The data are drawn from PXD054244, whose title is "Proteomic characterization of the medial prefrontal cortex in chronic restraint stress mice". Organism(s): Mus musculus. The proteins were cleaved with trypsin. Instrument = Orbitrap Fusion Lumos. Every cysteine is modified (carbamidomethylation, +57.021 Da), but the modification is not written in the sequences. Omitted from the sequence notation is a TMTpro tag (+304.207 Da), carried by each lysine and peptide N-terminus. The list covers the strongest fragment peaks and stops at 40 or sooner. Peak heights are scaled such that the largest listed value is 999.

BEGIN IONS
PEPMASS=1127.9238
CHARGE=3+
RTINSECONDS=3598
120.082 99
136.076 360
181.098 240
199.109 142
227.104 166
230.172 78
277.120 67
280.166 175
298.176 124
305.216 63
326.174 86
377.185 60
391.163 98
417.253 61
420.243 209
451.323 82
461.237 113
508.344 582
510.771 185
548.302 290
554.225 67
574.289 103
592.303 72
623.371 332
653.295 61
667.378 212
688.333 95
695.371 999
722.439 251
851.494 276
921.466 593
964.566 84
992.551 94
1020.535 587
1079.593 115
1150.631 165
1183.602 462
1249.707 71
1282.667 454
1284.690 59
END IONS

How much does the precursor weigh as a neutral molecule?
Neutral mass: 3380.750 Da; formula: (m/z − 1.00728) × 3.

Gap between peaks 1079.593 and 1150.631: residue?
Measured gap 71.038 versus residue mass 71.037: a match to alanine (A).

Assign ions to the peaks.
451.32 is y1 +K; 508.34 is y2 +G; 623.37 is y3 +D; 722.44 is y4 +V; 964.57 is y6 +IE; 1079.59 is y7 +D; 1150.63 is y8 +A; 1249.71 is y9 +V; 420.24 is b1 +D; 548.30 is b2 +Q; 695.37 is b3 +F; 921.47 is b5 +PE; 1020.54 is b6 +V; 1183.60 is b7 +Y; 1282.67 is b8 +V; 667.38 is a3; 181.10 is internal PT-H2O; 199.11 is internal PT; 227.10 is internal PE; 277.12 is internal FE; 280.17 is internal VPT-H2O; 298.18 is internal VPT; 326.17 is internal PEV; 377.19 is internal NYV; 391.16 is internal FEN; 554.23 is internal FENY; 574.29 is internal PTVFE; 688.33 is internal PTVFEN; 120.08 is immonium F; 136.08 is immonium Y; 305.22 is intact tag

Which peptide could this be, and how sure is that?
DQFPEVYVPTVFENYVADIEVDGK (0.99)

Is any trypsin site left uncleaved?
Missed sites: 0.

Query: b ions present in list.
b1, b2, b3, b5, b6, b7 and b8.

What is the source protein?
Transforming protein RhoA (Rhoa, Q9QUI0), residues 28 to 51 (not unique: other genes encoding it, 1).